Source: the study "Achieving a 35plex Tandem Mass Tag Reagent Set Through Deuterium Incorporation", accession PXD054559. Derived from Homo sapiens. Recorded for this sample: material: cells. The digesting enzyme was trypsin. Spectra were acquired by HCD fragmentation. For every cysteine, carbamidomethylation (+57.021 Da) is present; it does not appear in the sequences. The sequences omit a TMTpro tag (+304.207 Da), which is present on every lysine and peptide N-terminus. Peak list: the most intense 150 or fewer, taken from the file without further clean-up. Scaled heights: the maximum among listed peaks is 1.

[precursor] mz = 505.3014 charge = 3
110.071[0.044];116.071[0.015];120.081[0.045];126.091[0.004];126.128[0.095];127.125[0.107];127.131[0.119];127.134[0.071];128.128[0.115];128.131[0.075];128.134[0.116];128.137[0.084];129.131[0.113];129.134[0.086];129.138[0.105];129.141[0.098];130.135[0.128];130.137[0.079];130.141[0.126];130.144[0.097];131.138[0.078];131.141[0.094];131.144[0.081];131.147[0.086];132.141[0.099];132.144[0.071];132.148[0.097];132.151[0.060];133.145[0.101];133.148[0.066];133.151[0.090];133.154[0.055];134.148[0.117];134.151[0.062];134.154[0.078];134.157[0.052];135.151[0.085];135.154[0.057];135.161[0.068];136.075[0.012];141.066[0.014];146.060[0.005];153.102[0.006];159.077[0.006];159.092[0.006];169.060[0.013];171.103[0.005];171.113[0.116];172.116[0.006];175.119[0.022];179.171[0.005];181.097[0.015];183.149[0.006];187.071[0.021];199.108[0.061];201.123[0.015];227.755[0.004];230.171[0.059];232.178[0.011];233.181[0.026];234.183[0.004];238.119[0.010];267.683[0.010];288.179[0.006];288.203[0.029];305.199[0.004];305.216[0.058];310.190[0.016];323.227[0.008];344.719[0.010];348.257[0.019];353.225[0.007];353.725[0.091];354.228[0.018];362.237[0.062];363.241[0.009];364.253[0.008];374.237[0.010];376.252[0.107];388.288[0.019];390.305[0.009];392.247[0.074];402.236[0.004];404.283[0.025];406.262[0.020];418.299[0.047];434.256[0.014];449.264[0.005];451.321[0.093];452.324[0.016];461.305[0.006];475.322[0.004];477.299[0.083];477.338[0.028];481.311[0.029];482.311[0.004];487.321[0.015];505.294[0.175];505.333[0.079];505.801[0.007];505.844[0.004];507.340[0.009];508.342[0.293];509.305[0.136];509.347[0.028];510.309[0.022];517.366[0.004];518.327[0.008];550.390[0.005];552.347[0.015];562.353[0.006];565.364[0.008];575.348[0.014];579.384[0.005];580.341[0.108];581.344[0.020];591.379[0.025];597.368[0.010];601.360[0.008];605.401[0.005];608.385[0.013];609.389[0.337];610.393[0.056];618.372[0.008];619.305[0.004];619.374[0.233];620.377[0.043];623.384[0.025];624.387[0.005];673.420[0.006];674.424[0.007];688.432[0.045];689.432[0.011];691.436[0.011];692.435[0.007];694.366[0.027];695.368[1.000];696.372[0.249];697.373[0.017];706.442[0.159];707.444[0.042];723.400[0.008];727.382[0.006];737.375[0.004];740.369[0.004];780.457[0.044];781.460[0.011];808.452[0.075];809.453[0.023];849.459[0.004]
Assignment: GFADIPTGK, near certain, 99%
Mods: only the fixed ones
Theoretical neutral mass: 1512.8797 Da
Mass error: +1.7 ppm
Intensity explained: 80%
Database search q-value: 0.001
Precursor neutral mass: 1512.882 Da
Peak annotations:
mz,ion
120.081,imm F
126.128,reporter ion
127.125,reporter ion
127.131,reporter ion
127.134,reporter ion
128.128,reporter ion
128.131,reporter ion
128.134,reporter ion
128.137,reporter ion
129.131,reporter ion
129.134,reporter ion
129.138,reporter ion
129.141,reporter ion
130.135,reporter ion
130.137,reporter ion
130.141,reporter ion
130.144,reporter ion
131.138,reporter ion
131.141,reporter ion
131.144,reporter ion
131.147,reporter ion
132.141,reporter ion
132.144,reporter ion
132.148,reporter ion
132.151,reporter ion
133.145,reporter ion
133.148,reporter ion
133.151,reporter ion
133.154,reporter ion
134.148,reporter ion
134.151,reporter ion
134.154,reporter ion
134.157,reporter ion
135.151,reporter ion
135.154,reporter ion
135.161,reporter ion
141.066,int(TG-18)
159.077,int(TG)
171.113,int(PT-28)
172.116,int(PT-28) 13C
181.097,int(PT-18)
187.071,int(AD)
199.108,int(PT)
305.199,y3^2
305.216,whole tag
344.719,y4-18^2
353.725,y4^2
354.228,y4^2 13C
362.237,b1
363.241,b1 13C
451.321,y1
452.324,y1 13C
481.311,a2
482.311,a2 13C
508.342,y2
509.305,b2
509.347,y2 13C
510.309,b2 13C
552.347,a3
580.341,b3
581.344,b3 13C
591.379,y3-18
609.389,y3
610.393,y3 13C
688.432,y4-18
689.432,y4-18 13C
695.368,b4
696.372,b4 13C
697.373,b4 13C2
706.442,y4
707.444,y4 13C
780.457,a5
781.460,a5 13C
808.452,b5
809.453,b5 13C